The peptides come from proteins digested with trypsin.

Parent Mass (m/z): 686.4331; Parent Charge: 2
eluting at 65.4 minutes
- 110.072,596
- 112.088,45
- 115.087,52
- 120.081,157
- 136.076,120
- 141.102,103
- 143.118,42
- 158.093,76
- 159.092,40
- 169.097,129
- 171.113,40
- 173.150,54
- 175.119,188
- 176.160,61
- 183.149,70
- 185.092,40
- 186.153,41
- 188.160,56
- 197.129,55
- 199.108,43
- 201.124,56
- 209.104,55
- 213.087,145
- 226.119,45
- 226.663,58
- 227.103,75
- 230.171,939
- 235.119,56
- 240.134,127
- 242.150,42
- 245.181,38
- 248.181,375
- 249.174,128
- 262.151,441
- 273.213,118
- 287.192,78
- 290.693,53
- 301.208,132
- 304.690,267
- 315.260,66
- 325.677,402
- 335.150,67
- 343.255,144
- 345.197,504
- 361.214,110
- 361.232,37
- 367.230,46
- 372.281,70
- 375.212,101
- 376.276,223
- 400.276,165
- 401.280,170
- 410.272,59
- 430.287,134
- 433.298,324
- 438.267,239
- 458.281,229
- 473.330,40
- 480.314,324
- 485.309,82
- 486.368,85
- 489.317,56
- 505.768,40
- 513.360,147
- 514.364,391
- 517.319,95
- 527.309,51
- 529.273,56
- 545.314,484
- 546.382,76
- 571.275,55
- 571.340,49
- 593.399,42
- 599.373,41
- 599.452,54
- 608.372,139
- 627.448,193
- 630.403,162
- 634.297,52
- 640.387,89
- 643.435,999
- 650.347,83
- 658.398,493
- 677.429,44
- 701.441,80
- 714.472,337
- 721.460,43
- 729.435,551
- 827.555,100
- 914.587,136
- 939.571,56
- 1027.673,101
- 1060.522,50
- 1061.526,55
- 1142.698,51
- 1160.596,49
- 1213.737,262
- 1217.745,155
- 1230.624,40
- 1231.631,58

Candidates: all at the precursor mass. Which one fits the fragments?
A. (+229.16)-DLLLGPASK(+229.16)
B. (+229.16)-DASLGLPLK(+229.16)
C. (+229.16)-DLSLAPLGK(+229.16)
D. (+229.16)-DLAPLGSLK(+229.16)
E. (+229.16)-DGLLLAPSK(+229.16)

(C)

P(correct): 99%
Interpreted peaks:
| m/z | ion |
|---|---|
| 230.171 | tag ion |
| 345.197 | b1 |
| 376.276 | y1 |
| 430.287 | a2 |
| 433.298 | y2 |
| 458.281 | b2 |
| 517.319 | a3 |
| 545.314 | b3 |
| 546.382 | y3 |
| 630.403 | a4 |
| 640.387 | b4-H2O |
| 643.435 | y4 |
| 658.398 | b4 |
| 677.429 | precursor-H2O++ |
| 701.441 | a5 |
| 714.472 | y5 |
| 729.435 | b5 |
| 827.555 | y6 |
| 914.587 | y7 |
| 939.571 | b7 |
| 1027.673 | y8 |
Likely interfering peptide: (+229.16)-IHQLIPAAVSLHAVGQGALGIEC(+57.02)R [z=4] - y1 175.119, y2 335.150, b2 480.314, b3 608.372, y5 634.297, b4 721.460, y10 1060.522, y12 1230.624